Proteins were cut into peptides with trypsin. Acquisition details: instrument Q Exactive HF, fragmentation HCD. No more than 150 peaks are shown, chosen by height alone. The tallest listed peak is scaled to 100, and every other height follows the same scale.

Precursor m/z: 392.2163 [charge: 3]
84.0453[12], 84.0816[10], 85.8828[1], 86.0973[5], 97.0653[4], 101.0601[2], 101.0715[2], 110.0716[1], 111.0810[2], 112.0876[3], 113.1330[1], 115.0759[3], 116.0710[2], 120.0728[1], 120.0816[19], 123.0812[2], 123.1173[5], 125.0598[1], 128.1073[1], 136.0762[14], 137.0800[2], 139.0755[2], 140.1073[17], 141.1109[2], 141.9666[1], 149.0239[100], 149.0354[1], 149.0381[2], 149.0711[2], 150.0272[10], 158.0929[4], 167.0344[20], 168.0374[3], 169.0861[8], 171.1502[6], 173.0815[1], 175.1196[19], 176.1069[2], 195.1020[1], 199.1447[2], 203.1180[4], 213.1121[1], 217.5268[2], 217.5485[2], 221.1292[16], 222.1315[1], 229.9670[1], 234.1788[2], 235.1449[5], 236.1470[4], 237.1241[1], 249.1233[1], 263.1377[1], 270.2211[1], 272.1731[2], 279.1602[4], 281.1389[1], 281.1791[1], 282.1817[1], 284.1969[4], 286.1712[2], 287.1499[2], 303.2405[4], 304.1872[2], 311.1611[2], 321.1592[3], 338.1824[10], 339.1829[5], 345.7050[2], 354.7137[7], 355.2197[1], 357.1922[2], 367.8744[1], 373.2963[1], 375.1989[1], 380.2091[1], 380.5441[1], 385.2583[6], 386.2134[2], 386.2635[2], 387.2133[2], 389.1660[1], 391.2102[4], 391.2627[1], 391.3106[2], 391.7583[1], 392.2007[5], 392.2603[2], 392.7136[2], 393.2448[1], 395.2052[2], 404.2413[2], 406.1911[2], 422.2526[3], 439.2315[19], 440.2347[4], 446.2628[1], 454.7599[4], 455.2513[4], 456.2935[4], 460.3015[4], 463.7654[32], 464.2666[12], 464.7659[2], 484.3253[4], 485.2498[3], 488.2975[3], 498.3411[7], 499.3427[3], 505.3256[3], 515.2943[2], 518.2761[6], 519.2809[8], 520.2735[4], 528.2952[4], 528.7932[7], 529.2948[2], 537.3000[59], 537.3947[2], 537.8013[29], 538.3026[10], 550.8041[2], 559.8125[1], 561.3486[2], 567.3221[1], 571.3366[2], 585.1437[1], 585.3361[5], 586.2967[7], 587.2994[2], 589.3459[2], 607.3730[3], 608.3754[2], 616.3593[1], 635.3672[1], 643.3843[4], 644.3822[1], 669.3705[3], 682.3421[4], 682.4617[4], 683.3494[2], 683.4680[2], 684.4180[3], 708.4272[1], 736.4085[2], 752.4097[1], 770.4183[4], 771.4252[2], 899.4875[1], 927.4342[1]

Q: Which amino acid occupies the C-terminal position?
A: That is arginine (R).

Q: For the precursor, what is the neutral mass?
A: First m/z − 1.00728, then × 3: 1173.627 Da.

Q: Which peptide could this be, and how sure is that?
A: TFRK[Propionyl]FTYR (fairly high, 90%)

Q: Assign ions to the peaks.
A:
| m/z | ion |
|---|---|
| 112.09 | immonium R-NH3 |
| 120.08 | immonium F |
| 136.08 | immonium Y |
| 137.08 | immonium Y 13C |
| 158.09 | y1-NH3 |
| 175.12 | y1 |
| 203.12 | b3(2+) |
| 221.13 | a2 |
| 222.13 | a2 13C |
| 249.12 | b2 |
| 286.17 | b4-H2O(2+) |
| 321.16 | y2-NH3 |
| 338.18 | y2 |
| 339.18 | y2 13C |
| 386.21 | prec-H2O(3+) |
| 439.23 | y3 |
| 440.23 | y3 13C |
| 454.76 | y6-H2O(2+) |
| 455.25 | y6-NH3(2+) |
| 463.77 | y6(2+) |
| 464.27 | y6(2+) 13C |
| 464.77 | y6(2+) 13C2 |
| 488.30 | int(FRK[Propionyl]) |
| 528.30 | y7-H2O(2+) |
| 528.79 | y7-NH3(2+) |
| 529.29 | y7-NH3(2+) 13C |
| 537.30 | y7(2+) |
| 537.80 | y7(2+) 13C |
| 538.30 | y7(2+) 13C2 |
| 561.35 | a4 |
| 571.34 | b4-H2O |
| 586.30 | y4 |
| 587.30 | y4 13C |
| 589.35 | b4 |
| 635.37 | int(FRK[Propionyl]F) |
| 736.41 | b5 |
| 752.41 | y5-H2O |
| 770.42 | y5 |
| 771.43 | y5 13C |

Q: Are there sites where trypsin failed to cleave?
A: Count: 1. Location: after R3.

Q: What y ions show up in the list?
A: y1, y2, y3, y4, y5, y6 and y7.